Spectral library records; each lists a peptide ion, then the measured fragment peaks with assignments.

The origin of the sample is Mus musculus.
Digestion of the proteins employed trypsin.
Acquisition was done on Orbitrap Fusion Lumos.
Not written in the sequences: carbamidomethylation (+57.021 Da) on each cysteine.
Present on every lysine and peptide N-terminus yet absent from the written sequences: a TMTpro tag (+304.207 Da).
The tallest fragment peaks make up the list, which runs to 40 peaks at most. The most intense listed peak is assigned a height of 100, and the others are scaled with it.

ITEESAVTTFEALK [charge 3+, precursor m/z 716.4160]
101.071,13
110.072,36
120.081,43 (imm. F)
136.076,14
175.120,27
230.171,32
249.125,11 (internal TF)
305.215,35 (cleaved tag)
323.227,13
388.292,11
390.306,34 (a1)
393.225,17
418.301,100 (b1)
423.730,14
448.936,25
449.273,30
451.323,68 (y1)
459.253,15
472.951,12
482.826,14
489.338,49
490.340,87
551.361,12
551.859,19
564.408,37 (y2)
635.443,21 (y3)
648.392,17 (b3)
673.404,19
688.442,89
690.403,11
708.920,13
764.486,11 (y4)
765.466,13
777.435,18 (b4)
846.449,29 (b5-H2O)
864.476,20 (b5)
917.480,12
935.505,42 (b6)
1034.580,19 (b7)
1276.685,34
P(correct): 0.90

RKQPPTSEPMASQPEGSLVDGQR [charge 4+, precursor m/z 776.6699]
101.072,24 (imm. Q)
175.120,17 (y1)
199.109,16 (internal PT)
227.104,18 (internal EP)
229.102,13 (internal PM)
230.174,9
360.201,75 (y3)
475.232,18 (y4)
502.312,11
502.835,8 (b3-NH3^2+)
511.641,44 (b8^3+)
529.267,15 (y10^2+)
543.992,81 (b9^3+)
574.297,21 (y5)
587.674,26 (b10^3+)
611.355,24 (b11^3+)
634.358,9
634.697,16
640.036,8
640.367,14 (b12^3+)
687.379,9 (y6)
738.428,11
752.957,28
758.466,10
766.962,87 (b8^2+)
774.414,13 (y7)
815.493,22 (b9^2+)
831.436,50 (y8)
867.013,20
881.005,47 (b10^2+)
903.022,8
916.524,16 (b11^2+)
942.470,13 (y9-H2O)
951.038,16 (b12-H2O^2+)
960.045,12 (b12^2+)
960.479,31 (y9)
1021.695,8 (b3)
1024.090,13
1024.572,10
1057.532,100 (y10)
P(correct): 0.99

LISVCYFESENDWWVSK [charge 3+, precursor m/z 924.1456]
120.081,27 (imm. F)
136.076,43 (imm. Y)
159.092,60 (imm. W)
199.072,5 (internal ES-H2O)
217.083,9 (internal ES)
230.079,5 (internal ND)
230.171,13
277.120,7 (internal FE)
283.147,5
296.107,5 (internal CY-CO)
305.216,9 (cleaved tag)
324.102,5 (internal CY)
390.305,8 (a1)
393.757,12
418.300,34 (b1)
446.155,8 (internal SEND)
451.322,28 (y1)
475.288,8
531.385,35 (b2)
537.353,7
538.354,100 (y2)
600.402,9 (b3-H2O)
618.417,35 (b3)
636.419,5
637.423,67 (y3)
689.496,7
699.474,16 (b4-H2O)
717.486,43 (b4)
786.508,27
823.502,32 (y4)
849.519,10 (a5)
877.517,60 (b5)
949.570,10
1009.585,5 (y5)
1012.595,9
1040.582,39 (b6)
1159.662,5 (a7)
1187.656,15 (b7)
1316.693,13 (b8)
1317.714,5
P(correct): 0.99